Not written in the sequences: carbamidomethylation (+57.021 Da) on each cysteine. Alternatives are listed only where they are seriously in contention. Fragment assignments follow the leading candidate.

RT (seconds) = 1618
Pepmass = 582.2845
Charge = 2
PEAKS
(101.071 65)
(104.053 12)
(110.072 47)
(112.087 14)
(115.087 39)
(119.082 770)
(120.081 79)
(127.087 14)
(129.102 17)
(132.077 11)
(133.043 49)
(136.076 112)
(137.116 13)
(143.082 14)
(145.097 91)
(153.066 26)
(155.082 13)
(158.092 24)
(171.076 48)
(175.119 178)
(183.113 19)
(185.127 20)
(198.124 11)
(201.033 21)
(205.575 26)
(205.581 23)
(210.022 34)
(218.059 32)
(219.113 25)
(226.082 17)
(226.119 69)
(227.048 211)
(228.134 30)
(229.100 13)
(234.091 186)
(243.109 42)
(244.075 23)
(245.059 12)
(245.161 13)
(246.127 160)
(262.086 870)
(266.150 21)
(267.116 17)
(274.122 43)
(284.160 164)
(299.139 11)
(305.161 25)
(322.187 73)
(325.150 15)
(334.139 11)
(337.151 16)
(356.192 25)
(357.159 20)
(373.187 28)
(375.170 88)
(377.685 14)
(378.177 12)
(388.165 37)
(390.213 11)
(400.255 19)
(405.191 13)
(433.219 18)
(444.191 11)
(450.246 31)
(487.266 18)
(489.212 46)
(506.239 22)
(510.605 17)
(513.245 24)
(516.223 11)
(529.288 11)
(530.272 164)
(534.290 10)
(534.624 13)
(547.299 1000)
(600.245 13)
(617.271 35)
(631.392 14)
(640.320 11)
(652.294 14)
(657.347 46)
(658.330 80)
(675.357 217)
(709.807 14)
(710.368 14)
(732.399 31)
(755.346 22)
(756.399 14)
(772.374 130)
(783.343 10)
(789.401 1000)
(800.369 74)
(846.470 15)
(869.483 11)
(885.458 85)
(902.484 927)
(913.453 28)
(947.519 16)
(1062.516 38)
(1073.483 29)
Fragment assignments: 175.12 (y1 +R); 322.19 (y2 +F); 450.25 (y3 +Q); 547.30 (y4 +P); 675.36 (y5 +Q); 789.40 (y6 +N); 902.48 (y7 +I); 1062.52 (y8 +C); 262.09 (b2 +TC); 375.17 (b3 +I); 489.21 (b4 +N); 617.27 (b5 +Q); 158.09 (y1-NH3); 305.16 (y2-NH3); 433.22 (y3-NH3); 529.29 (y4-H2O); 530.27 (y4-NH3); 658.33 (y5-NH3); 772.37 (y6-NH3); 885.46 (y7-NH3); 244.08 (b2-H2O); 357.16 (b3-H2O); 600.25 (b5-NH3); 234.09 (a2); 198.12 (internal QP-CO); 226.12 (internal QP); 228.13 (internal IN); 243.11 (internal NQ); 246.13 (internal CI-CO); 274.12 (internal CI); 356.19 (internal INQ); 373.19 (internal PQF); 388.17 (internal CIN); 516.22 (internal CINQ); 101.07 (immonium Q); 112.09 (immonium R-NH3); 120.08 (immonium F); 133.04 (immonium C(cam))
Candidate: TCINQPQFR 0.99
Precursor mass error: -0.8 ppm | Explained intensity: 70% | Backbone bonds with an ion: 8 of 8 | Protein match: Elongation factor 1-gamma (EEF1G, P26641) | Location: 193-201 | Protein's organism: Homo sapiens | Neutral mass: 1162.554 Da

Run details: organism=Homo sapiens. Sample details: strain: HEK293; material: cells; method: SILAC labelling; fraction: 14. These are HCD spectra.